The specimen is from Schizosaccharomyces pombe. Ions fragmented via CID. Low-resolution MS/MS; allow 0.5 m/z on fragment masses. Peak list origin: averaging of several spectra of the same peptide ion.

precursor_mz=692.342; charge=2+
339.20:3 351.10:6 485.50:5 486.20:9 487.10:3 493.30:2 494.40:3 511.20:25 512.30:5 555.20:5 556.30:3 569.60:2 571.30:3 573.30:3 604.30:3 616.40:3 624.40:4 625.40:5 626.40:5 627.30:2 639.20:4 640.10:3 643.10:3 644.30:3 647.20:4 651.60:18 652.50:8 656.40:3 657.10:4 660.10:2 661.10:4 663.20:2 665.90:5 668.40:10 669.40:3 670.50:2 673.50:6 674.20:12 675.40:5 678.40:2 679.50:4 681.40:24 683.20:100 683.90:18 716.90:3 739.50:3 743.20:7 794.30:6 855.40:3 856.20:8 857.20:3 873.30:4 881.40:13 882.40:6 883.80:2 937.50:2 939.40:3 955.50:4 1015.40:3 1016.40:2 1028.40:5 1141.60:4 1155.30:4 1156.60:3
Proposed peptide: QNLM(+15.99)SLGIC(+57.02)FGK
Reliability: confident
Close rivals: none in contention
PTMs: oxidation on M4 and carbamidomethylation on C9
Formula: C59H98N16O18S2
Calculated mass: 1382.6686 Da
Organism: Schizosaccharomyces pombe
Order not fixed by the main ion series: Q1-N2, F10-K12
Labelled peaks: y3 351.10, y4 511.20, y5 624.40, y6 681.40, y7 794.30, y8 881.40, y9 1028.40, y10 1141.60, b8 873.30, b3-NH3 339.20, b4-NH3 486.20, b5-NH3 573.30, b7-NH3 743.20, b8-H2O 855.40, b9-H2O 1015.40, precursor-H2O^2 683.20, b4-NH3 13C 487.10, y4 13C 512.30, y8 13C 882.40